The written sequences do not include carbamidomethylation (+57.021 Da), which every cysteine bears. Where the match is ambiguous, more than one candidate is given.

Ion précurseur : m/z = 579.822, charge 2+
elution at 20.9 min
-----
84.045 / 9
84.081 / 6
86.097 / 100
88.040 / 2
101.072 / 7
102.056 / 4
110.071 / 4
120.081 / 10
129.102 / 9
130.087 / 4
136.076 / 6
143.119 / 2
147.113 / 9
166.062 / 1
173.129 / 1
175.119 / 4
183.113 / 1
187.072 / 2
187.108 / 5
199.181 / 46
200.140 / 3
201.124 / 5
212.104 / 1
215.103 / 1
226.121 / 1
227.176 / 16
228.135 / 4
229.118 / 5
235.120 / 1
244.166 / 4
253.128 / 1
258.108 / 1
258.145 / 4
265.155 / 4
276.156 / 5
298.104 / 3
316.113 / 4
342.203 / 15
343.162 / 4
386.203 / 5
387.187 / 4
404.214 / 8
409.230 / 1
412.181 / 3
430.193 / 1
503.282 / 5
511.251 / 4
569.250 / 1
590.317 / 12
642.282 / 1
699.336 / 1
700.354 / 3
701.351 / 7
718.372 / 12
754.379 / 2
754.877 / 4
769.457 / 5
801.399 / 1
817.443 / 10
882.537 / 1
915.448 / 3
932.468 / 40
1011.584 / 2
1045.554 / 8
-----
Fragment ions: y1 = 147.11 | y2 = 276.16 | y3 = 404.21 | y4 = 503.28 | y5 = 590.32 | y6 = 718.37 | y7 = 817.44 | y8 = 932.47 | y9 = 1045.55 | b2 = 227.18 | b3 = 342.20 | y1-H2O = 129.10 | y1-NH3 = 130.09 | y2-H2O = 258.15 | y3-H2O = 386.20 | y3-NH3 = 387.19 | y6-NH3 = 701.35 | y8-NH3 = 915.45 | a2 = 199.18 | int SV = 187.11 | int VQ-CO = 200.14 | int LD-CO = 201.12 | int DV = 215.10 | int VQ = 228.14 | int LD = 229.12 | int QE = 258.11 | int DVQ = 343.16 | int DVQS = 430.19 | imm. E-H2O = 84.05 | imm. K-NH3 = 84.08 | imm. L/I = 86.10 | imm. D = 88.04 | imm. Q = 101.07 | imm. E = 102.06
Best match: ILDVQSVQEK
Probability: 99%
Theoretical neutral mass: 1157.6292 Da
Backbone bonds with an ion: 9 of 9
Organism: Homo sapiens
Measured neutral mass: 1157.629 Da
Order not shown by the fragments: none

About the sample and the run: The biological source of the sample is Homo sapiens. Conditions of this sample: run type: fraction series; strain: Hep3B; material: cells; health: hepatocellular carcinoma; method: Q Exactive, data-dependent LC-MS/MS; fraction: fraction 3. MS/MS fragmentation: HCD.